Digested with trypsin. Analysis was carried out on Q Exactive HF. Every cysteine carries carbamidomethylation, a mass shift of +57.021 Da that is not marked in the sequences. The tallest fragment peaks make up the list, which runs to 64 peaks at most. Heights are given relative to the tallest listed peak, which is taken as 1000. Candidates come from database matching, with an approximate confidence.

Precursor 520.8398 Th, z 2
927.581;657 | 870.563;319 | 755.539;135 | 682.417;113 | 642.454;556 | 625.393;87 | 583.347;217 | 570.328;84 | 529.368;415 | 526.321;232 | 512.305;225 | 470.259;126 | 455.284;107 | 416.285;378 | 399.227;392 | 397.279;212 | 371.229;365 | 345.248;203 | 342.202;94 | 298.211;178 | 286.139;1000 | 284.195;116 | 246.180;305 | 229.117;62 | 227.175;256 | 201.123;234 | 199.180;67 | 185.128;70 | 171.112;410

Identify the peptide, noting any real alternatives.
1. GIDLAIVVIK, very strong, 98%

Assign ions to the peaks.
642.454 y6+, 755.539 y7+ +L, 870.563 y8+ +D, 171.112 b2+ +GI, 286.139 b3+ +D, 399.227 b4+ +L, 470.259 b5+ +A, 583.347 b6+ +I, 682.417 b7+ +V, 371.229 a4+, 185.128 internal-LA, 201.123 internal-ID-CO, 229.117 internal-ID, 284.195 internal-AIV, 298.211 internal-LAI, 342.202 internal-IDL, 397.279 internal-LAIV

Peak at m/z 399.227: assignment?
The ion b4+ accounts for m/z 399.227: the first 4 residues (GIDL), charge 1+.

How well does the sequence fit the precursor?
m/z (calc) = 520.8393; error = +0.9 ppm.